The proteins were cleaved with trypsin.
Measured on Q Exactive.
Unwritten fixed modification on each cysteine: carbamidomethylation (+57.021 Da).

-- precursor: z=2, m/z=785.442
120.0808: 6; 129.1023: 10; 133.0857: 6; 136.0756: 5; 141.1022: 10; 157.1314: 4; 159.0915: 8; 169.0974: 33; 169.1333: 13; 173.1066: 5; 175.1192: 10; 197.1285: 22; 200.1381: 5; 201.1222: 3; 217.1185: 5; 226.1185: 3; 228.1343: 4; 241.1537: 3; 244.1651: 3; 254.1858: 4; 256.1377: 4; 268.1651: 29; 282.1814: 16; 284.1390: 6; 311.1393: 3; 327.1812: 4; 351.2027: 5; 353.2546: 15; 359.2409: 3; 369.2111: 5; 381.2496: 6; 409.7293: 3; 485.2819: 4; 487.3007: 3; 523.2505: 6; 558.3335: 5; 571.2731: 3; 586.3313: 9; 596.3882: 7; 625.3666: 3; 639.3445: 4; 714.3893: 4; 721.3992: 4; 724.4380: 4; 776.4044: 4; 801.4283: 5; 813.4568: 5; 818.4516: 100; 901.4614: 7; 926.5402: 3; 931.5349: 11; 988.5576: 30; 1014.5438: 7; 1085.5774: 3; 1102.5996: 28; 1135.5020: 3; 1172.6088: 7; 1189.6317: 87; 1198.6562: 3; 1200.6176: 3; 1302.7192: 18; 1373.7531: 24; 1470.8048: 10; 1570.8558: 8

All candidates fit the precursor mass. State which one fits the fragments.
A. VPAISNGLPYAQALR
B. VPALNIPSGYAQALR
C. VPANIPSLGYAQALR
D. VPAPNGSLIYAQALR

The answer is A. b and y ions matched in the spectrum: 18 for A, 12 for B, 10 for C and 10 for D.

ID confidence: 99%
Labelled peaks: 136.0756 [imm. Y], 141.1022 [PA-CO internal], 169.0974 [PA internal], 169.1333 [a2], 175.1192 [y1], 197.1285 [b2], 201.1222 [IS internal], 268.1651 [b3], 282.1814 [PAI internal], 353.2546 [a4], 359.2409 [y3], 369.2111 [PAIS internal], 381.2496 [b4], 409.7293 [y7++], 487.3007 [y4], 558.3335 [y5], 639.3445 [b7], 721.3992 [y6], 801.4283 [y7-NH3], 818.4516 [y7], 931.5349 [y8], 988.5576 [y9], 1085.5774 [y10-NH3], 1102.5996 [y10], 1172.6088 [y11-NH3], 1189.6317 [y11], 1302.7192 [y12], 1373.7531 [y13], 1470.8048 [y14]